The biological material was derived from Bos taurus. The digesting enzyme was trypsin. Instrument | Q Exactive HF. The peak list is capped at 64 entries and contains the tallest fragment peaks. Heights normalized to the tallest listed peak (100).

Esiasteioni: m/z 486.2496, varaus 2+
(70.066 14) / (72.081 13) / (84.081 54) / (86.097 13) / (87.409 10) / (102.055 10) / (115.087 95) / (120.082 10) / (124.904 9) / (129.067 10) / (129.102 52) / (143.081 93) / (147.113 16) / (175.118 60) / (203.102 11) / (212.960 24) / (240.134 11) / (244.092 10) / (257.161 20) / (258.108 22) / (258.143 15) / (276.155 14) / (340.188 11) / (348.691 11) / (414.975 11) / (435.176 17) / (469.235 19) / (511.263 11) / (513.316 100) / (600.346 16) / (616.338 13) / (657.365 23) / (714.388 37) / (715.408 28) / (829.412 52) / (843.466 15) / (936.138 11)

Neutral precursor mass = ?
970.485 Da, calculated as (m/z − 1.00728) × 2.

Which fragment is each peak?
175.118 y1 | 513.316 y5 | 257.161 y5²⁺ | 600.346 y6 | 657.365 y7 | 714.388 y8 | 829.412 y9 | 143.081 b2 | 258.108 b3 | 348.691 y8-H2O²⁺ | 115.087 a2 | 240.134 int PAA | 244.092 int ADG | 70.066 Imm-P | 72.081 Imm-V

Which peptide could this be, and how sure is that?
AADGGSPAAVR
Match confidence: secure
Close rivals: -